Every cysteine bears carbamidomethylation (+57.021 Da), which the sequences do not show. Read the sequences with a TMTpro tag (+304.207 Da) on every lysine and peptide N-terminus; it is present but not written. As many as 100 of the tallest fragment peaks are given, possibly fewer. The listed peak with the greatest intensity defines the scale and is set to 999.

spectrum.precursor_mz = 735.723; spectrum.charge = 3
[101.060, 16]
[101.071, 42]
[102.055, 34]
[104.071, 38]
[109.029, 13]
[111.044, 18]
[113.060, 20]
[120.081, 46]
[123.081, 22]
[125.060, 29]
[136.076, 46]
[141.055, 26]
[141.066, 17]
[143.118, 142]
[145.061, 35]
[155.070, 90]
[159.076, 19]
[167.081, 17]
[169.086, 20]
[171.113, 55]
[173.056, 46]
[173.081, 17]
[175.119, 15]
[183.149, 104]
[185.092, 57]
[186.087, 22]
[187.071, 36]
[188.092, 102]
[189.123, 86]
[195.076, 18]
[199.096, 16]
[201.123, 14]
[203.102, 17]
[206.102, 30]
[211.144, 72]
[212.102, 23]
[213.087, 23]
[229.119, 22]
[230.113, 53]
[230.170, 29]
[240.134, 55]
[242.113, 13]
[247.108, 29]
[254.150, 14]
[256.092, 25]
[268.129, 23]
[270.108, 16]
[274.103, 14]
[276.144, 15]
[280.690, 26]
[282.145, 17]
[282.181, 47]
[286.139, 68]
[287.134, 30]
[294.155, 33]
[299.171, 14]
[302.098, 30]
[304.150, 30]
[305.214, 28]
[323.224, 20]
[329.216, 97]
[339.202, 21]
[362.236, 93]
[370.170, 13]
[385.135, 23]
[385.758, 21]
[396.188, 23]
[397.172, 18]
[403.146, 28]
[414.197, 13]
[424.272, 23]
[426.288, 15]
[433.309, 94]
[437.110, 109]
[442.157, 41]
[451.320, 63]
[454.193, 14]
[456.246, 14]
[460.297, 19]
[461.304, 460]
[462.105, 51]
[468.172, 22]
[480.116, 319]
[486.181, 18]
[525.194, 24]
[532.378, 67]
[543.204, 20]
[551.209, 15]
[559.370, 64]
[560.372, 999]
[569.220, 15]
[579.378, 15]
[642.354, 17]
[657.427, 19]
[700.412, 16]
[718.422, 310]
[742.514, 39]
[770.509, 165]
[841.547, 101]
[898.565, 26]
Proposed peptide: GVVPLAGTDGETTTQGLDGL
Chance of being right: 0.90
Mods: only the fixed ones
Elemental formula: C88[13C]7H158N22[15N]2O35
Theoretical neutral mass: 2204.1497 Da
Share of listed intensity explained: 48%
Bond coverage: 9 of 19
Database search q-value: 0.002
Species: Homo sapiens
Precursor neutral mass: 2204.147 Da
Cleavage: one end was not made by the enzyme
Order not shown by the fragments: T8-L17, G19-L20
Annotated peaks: {"101.071": "imm(Q)", "102.055": "imm(E)", "171.113": "y2-H2O+", "189.123": "y2+", "212.102": "AGT-H2O internal", "230.113": "AGT internal", "256.092": "GTD-H2O internal", "274.103": "GTD internal", "282.181": "PLA internal", "286.139": "y3-H2O+", "287.134": "TQG internal", "299.171": "QGL internal", "302.098": "DGE internal", "304.150": "y3+", "305.214": "tag ion", "339.202": "PLAG internal", "362.236": "b1+", "403.146": "TDGE internal", "414.197": "QGLD internal", "433.309": "a2+", "456.246": "y5-H2O+", "461.304": "b2+", "532.378": "a3+", "560.372": "b3+", "657.427": "b4+", "742.514": "a5+", "770.509": "b5+", "841.547": "b6+", "898.565": "b7+"}

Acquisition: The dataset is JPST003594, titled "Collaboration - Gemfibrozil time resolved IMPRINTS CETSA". The material is from Homo sapiens. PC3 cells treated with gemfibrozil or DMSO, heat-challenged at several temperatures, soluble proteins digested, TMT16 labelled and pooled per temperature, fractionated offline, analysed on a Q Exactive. Sample conditions: strain: PC3; fraction: 5. The digestion used trypsin. Peptides were fragmented with HCD and the spectra were recorded on Q Exactive.